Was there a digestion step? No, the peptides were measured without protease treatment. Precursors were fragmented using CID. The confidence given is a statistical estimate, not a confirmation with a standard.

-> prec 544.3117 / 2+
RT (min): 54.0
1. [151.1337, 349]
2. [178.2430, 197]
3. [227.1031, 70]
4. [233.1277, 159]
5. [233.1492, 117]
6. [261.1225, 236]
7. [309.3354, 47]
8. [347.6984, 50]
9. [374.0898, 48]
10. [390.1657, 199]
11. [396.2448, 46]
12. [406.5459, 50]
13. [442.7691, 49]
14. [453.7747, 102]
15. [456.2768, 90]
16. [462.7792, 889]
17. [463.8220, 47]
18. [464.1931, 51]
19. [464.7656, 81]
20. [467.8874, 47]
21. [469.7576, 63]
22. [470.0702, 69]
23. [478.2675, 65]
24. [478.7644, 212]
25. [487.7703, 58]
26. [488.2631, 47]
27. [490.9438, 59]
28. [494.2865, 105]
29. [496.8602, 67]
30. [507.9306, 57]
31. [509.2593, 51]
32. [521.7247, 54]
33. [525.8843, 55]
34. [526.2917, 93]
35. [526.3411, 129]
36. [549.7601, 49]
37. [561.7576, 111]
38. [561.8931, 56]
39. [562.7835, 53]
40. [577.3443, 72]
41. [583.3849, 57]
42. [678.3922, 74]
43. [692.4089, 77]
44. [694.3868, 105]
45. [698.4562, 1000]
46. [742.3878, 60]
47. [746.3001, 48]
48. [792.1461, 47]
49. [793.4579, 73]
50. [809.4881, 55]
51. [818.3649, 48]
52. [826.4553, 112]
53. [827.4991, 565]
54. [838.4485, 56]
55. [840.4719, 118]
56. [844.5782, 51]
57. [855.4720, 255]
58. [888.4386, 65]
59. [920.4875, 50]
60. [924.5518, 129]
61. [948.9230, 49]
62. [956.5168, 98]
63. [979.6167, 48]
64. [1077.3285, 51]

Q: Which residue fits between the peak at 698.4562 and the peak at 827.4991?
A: The match is glutamate (E): gap 129.0429, residue mass 129.0426.

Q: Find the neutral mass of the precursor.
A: 1086.609 Da [(m/z − 1.00728) × 2].

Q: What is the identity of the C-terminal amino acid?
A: Leucine or isoleucine, L/I.

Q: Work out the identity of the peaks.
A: 233.1492 -> y2+, 698.4562 -> y6+, 827.4991 -> y7+, 924.5518 -> y8+, 462.7792 -> y8++, 261.1225 -> b2+, 390.1657 -> b3+, 742.3878 -> b6+, 855.4720 -> b7+, 956.5168 -> b8+, 478.7644 -> b8++, 809.4881 -> y7-H2O+, 453.7747 -> y8-H2O++, 838.4485 -> b7-NH3+, 469.7576 -> b8-H2O++, 233.1277 -> a2+, 227.1031 -> int. PE, 692.4089 -> int. PEPRVL

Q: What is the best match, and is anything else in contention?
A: YPEPRVLTL
Estimated confidence: 0.99

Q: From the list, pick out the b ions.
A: b2, b3, b6, b7 and b8.